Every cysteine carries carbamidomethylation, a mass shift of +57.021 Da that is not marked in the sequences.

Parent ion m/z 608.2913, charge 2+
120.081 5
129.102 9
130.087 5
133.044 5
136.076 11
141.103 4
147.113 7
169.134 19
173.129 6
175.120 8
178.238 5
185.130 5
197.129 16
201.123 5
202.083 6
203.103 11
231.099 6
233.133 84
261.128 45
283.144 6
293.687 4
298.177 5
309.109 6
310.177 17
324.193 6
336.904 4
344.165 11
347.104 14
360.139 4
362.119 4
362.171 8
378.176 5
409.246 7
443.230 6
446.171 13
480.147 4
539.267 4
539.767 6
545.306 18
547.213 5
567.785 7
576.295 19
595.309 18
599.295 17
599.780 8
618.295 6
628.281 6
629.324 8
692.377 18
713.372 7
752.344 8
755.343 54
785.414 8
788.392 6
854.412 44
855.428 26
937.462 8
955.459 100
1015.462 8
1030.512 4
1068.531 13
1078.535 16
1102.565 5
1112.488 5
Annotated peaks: y8 (955.46), a2 (233.13), y6 (755.34), b2 (261.13), y7 (854.41), parent-CH4SO++ (576.30), y5 (595.31), y2 (310.18), b2-CH4SO (197.13), int CGE (347.10), int VCGE (446.17), b3-H2O (344.17), imm Y (136.08), y1-H2O (129.10), parent-NH3++ (599.78), y3 (409.25), y1 (147.11), b4-H2O (443.23), int TV-CO (173.13), imm C(cam) (133.04), int TV (201.12), y6++ (378.18), b3-CH4SO (298.18), y1-NH3 (130.09)
Call: M[+15.9949]LTVCGEVYK
Probability: 0.99
Modified residues: oxidation on M1 | Chemical formula: C52H86N12O17S2 | Matched intensity: 61% | Cleavages seen: 7 of 9 | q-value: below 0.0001

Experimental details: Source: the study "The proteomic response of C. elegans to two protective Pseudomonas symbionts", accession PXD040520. Organism(s): Caenorhabditis elegans. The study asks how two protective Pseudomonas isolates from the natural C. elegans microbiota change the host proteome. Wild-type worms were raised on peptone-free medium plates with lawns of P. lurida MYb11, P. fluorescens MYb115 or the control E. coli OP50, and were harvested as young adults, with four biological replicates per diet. Protein cleavage by trypsin. MS instrument: Orbitrap Fusion Lumos | fragmentation: HCD.